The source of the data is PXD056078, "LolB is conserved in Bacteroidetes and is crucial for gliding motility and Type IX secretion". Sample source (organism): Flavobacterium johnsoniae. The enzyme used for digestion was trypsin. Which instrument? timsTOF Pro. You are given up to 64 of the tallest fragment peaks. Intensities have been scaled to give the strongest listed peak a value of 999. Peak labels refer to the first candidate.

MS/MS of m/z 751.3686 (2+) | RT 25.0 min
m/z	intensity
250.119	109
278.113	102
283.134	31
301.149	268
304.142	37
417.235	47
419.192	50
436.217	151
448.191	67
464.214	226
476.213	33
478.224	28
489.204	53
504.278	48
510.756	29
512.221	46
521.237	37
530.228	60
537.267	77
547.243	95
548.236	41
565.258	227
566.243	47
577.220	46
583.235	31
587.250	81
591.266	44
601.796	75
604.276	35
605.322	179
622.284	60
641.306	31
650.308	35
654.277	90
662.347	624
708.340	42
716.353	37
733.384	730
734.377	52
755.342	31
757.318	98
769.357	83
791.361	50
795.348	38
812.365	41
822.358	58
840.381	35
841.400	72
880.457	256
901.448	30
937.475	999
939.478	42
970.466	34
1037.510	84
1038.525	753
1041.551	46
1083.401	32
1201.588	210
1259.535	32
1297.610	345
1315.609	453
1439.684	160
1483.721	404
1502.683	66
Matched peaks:
250.119 → internal NY-28
278.113 → internal NY
301.149 → b3
436.217 → a4
464.214 → b4
504.278 → y5
510.756 → y11-18^2
537.267 → a5
547.243 → b5-18
548.236 → b5-17
565.258 → b5
604.276 → b6-18
605.322 → y6
622.284 → b6
662.347 → y7
716.353 → y8-17
733.384 → y8
769.357 → b7
840.381 → b8
880.457 → y9
937.475 → y10
1038.525 → y11
1201.588 → y12
1297.610 → y13-18
1315.609 → y13
Proposed sequence: SVNYTGFAGTSQAAK - 99%
Mods: none
Calculated mass: 1500.7209 Da
Precursor mass error: +1.2 ppm
Intensity explained: 72%
Backbone bonds with an ion: 9 of 14
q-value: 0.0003
Organism: Flavobacterium johnsoniae
Precursor neutral mass: 1500.723 Da
Cleavage: one end was not made by the enzyme
Residues whose order the peaks leave open: S1-V2, S11-K15